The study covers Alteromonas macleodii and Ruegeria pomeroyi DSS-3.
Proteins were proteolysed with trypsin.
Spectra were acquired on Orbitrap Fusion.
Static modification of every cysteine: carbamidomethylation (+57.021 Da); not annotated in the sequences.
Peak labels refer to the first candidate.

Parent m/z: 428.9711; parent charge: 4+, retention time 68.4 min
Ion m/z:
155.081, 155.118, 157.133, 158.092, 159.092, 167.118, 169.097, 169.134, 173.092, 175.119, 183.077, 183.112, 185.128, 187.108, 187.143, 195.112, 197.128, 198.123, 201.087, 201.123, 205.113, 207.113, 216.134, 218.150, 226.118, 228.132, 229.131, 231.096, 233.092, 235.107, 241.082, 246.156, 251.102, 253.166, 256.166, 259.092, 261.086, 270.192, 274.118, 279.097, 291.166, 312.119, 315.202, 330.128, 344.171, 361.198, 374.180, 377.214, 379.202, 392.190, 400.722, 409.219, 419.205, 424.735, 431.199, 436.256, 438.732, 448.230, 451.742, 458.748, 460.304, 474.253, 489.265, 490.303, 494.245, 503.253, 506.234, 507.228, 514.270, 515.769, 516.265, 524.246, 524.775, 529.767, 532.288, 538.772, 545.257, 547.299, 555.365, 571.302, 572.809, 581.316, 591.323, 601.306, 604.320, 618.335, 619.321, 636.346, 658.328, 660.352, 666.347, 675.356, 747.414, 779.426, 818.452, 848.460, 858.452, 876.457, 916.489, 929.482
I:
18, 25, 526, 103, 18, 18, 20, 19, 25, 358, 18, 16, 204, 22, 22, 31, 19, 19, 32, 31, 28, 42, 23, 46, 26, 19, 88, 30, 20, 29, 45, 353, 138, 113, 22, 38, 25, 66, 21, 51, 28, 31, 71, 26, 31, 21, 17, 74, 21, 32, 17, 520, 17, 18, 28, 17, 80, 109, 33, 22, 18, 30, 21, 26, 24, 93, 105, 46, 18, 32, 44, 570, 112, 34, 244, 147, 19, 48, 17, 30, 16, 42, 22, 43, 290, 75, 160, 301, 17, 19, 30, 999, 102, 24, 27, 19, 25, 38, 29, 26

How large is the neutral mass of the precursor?
Take the m/z, subtract 1.00728, multiply what remains by 4, and you get 1711.855 Da.

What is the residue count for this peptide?
It contains 14 residues.

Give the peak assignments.
175.119 y1 +R, 246.156 y2 +A, 409.219 y3 +Y, 205.113 y3++, 524.246 y4 +D, 419.205 y7++ +EAL, 270.192 b2 +LR, 532.288 b4 +FD, 619.321 b5 +S, 747.414 b6 +K, 876.457 b7 +E, 438.732 b7++, 503.253 b8++ +E, 538.772 b9++ +A, 158.092 y1-NH3, 229.131 y2-NH3, 392.190 y3-NH3, 506.234 y4-H2O, 253.166 b2-NH3, 601.306 b5-H2O, 858.452 b7-H2O, 494.245 b8-H2O++, 529.767 b9-H2O++, 591.323 a5, 848.460 a7, 157.133 int(AL-CO), 173.092 int(EA-CO), 183.077 int(EA-H2O), 185.128 int(AL), 198.123 int(SK-H2O), 201.087 int(EA), 207.113 int(YA-CO), 216.134 int(SK), 231.096 int(EE-CO), 235.107 int(YA), 241.082 int(EE-H2O), 251.102 int(DY-CO), 259.092 int(EE), 279.097 int(DY), 312.119 int(EEA-H2O), 330.128 int(EEA)

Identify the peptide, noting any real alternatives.
LRFDSKEEALDYAR
Assignment confidence: firm

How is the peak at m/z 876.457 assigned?
Assignment for m/z 876.457: b7, i.e. the first 7 residues (LRFDSKE), charge 1+.